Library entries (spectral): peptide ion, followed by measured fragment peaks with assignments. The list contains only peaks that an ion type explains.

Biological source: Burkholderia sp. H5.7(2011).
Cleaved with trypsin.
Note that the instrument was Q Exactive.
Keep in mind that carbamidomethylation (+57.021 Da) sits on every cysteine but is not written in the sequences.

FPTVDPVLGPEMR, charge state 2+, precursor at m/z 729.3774
BEGIN PEAKS
120.080; 20 [immonium F]
181.097; 5 [int. PT-H2O]
199.107; 5 [int. PT]
217.133; 22 [a2]
245.128; 16 [b2]
306.158; 6 [y2]
328.163; 6 [b3-H2O]
346.175; 8 [b3]
413.199; 22 [int. PTVD]
560.267; 8 [b5]
589.275; 9 [y5]
655.836; 6 [y12++]
702.358; 7 [y6]
898.478; 100 [y8]
1013.502; 40 [y9]
1112.560; 6 [y10]
1213.601; 18 [y11]
END PEAKS
Probability correct: 99%

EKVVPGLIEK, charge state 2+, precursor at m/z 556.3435
BEGIN PEAKS
84.045; 3 [immonium E-H2O]
84.081; 19 [immonium K-NH3]
86.097; 37 [immonium L/I]
102.055; 3 [a1]
129.103; 72 [y1-H2O]
130.087; 4 [y1-NH3]
147.113; 9 [y1]
155.081; 3 [int. PG]
240.134; 52 [b2-H2O]
258.145; 19 [b2]
268.166; 15 [b5-H2O++]
276.156; 9 [y2]
327.239; 3 [int. KVV]
339.203; 32 [b3-H2O]
357.213; 24 [b3]
367.233; 2 [int. VPGL]
381.251; 13 [int. PGLI]
389.240; 10 [y3]
438.272; 13 [b4-H2O]
456.282; 7 [b4]
491.816; 4 [y9++]
510.293; 10 [int. PGLIE]
547.333; 3 [prec-H2O++]
547.830; 3 [prec-NH3++]
559.344; 5 [y5]
638.387; 4 [y6-H2O]
656.398; 100 [y6]
737.454; 2 [y7-H2O]
755.466; 30 [y7]
854.537; 20 [y8]
END PEAKS
Probability correct: 99%